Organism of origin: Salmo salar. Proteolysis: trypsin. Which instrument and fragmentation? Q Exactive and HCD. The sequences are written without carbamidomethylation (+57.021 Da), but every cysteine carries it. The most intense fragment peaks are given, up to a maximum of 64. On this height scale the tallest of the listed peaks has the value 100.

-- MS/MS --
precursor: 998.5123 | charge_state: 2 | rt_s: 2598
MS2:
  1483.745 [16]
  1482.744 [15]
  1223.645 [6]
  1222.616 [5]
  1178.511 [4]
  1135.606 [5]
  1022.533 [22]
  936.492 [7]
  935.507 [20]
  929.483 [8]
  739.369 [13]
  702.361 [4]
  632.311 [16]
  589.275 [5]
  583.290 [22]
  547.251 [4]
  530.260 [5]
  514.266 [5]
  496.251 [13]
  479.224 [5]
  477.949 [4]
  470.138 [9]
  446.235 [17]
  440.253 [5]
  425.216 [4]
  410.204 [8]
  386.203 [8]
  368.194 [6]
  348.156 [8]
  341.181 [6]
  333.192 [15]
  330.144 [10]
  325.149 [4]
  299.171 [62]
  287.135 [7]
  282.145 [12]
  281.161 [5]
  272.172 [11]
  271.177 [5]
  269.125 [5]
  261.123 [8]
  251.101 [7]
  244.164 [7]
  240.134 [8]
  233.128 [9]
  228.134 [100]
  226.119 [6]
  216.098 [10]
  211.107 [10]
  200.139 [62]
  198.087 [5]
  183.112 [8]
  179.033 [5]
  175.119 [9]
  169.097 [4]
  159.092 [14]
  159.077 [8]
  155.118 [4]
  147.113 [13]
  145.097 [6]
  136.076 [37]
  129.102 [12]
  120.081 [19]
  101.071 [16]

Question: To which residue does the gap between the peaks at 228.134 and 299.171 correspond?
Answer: It works out to 71.037, which fits alanine (A) (residue mass 71.037).

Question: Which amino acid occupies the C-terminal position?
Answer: K = lysine.

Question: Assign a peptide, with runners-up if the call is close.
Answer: NLASQPYSISPVGVSYWK (secure)

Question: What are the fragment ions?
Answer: b2 228.134; b3 299.171; a2 200.139; immonium Y 136.076; y9 1022.533; y4 583.290; y8 935.507; b15-NH3 1483.745; immonium Q 101.071; y2 333.192; y13 1482.744; immonium W 159.092; y6 739.369; y1 147.113; y3 496.251; b3-NH3 282.145; y1-H2O 129.102; b2-NH3 211.107; int(PYS-H2O) 330.144; int(SQ) 216.098; int(PY-CO) 233.128; b4 386.203; int(PYS) 348.156; int(PY) 261.123; int(AS) 159.077; int(YS) 251.101; int(ASQ) 287.135; b4-H2O 368.194; int(SPVG) 341.181; int(QP) 226.119; int(ASQ-H2O) 269.125; a3 271.177; y3-NH3 479.224; y10 1135.606; int(SQ-H2O) 198.087; int(PVGVS) 440.253; b3-H2O 281.161; b5 514.266

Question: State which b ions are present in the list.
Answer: b2, b3, b4 and b5.